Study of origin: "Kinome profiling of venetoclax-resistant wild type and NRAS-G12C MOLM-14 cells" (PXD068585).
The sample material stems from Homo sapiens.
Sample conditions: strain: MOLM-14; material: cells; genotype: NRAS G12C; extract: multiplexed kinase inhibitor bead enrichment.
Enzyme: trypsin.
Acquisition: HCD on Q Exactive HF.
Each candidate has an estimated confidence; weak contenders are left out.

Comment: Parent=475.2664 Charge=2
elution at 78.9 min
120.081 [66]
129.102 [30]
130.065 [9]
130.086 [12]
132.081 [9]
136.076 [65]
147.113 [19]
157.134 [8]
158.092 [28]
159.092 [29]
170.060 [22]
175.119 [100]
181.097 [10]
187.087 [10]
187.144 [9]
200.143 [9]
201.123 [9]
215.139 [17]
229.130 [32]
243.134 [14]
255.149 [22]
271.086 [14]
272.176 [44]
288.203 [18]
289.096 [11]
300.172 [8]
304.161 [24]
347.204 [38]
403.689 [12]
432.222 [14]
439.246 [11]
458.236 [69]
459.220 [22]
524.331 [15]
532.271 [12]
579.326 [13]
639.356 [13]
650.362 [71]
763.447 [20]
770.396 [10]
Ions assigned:
175.119  y1 +R
579.326  y4 +IYQ
650.362  y5 +A
763.447  y6 +I
300.172  b2 +WI
158.092  y1-NH3
272.176  a2
136.076  imm(Y)
159.092  imm(W)
Top candidate: WIAIYQR
Assignment confidence: probable
Chemical formula: C46H68N12O10 | Precursor error: +0.1 ppm | Backbone bonds with an ion: 4 of 6 | Neutral mass: 948.518 Da | Specificity: one end was not made by the enzyme | Stretches of unproven order: I4-Q6